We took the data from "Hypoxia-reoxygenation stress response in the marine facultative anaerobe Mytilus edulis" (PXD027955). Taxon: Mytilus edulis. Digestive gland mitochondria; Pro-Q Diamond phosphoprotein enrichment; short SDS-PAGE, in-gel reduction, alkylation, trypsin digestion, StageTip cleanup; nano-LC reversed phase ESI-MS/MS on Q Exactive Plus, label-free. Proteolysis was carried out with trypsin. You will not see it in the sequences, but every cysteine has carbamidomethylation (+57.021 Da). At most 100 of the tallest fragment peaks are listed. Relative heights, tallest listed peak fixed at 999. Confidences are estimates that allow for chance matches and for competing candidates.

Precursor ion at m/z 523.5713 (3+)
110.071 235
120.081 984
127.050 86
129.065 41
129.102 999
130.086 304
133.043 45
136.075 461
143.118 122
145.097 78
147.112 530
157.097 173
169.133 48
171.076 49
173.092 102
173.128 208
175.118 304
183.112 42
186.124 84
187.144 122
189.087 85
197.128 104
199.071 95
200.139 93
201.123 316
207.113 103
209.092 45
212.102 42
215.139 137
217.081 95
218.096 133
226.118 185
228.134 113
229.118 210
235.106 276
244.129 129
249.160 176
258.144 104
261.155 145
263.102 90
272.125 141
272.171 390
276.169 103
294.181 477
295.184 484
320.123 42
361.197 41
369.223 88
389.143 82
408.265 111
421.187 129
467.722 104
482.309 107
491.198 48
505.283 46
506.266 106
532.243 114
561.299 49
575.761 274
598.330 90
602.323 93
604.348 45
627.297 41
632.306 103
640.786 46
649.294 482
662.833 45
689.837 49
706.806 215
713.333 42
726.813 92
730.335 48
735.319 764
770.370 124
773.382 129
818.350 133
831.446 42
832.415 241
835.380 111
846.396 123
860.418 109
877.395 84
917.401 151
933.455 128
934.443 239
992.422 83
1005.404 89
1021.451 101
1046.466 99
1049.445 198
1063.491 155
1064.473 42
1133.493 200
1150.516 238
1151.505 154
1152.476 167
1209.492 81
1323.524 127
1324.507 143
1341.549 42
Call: VGDFSEVREECNK (99%)
Modifications: only the fixed ones
Elemental formula: C64H101N19O25S
Calculated monoisotopic mass: 1567.6937 Da
Precursor error: -1.0 ppm
Share of listed intensity explained: 51%
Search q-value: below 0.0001
From protein: peptidylprolyl isomerase (MEDL_23279, A0A8S3RIT4)
Ions assigned:
y1 147.112
y2 261.155
y3 421.187
y6 835.380
y7 934.443
y7^2 467.722
y8 1063.491
y8^2 532.243
y9 1150.516
y9^2 575.761
y10^2 649.294
y11^2 706.806
y12^2 735.319
b2 157.097
b3 272.125
y1-NH3 130.086
y6-NH3 818.350
y7-NH3 917.401
y8-NH3 1046.466
y9-NH3 1133.493
y10-NH3^2 640.786
y12-NH3^2 726.813
a2 129.102
a3 244.129
internal-SE-CO 189.087
internal-SE-H2O 199.071
internal-EV-CO 201.123
internal-FS-CO 207.113
internal-SE 217.081
internal-EV 229.118
internal-FS 235.106
internal-DF 263.102
internal-GDF 320.123
imm(F) 120.081
imm(C(cam)) 133.043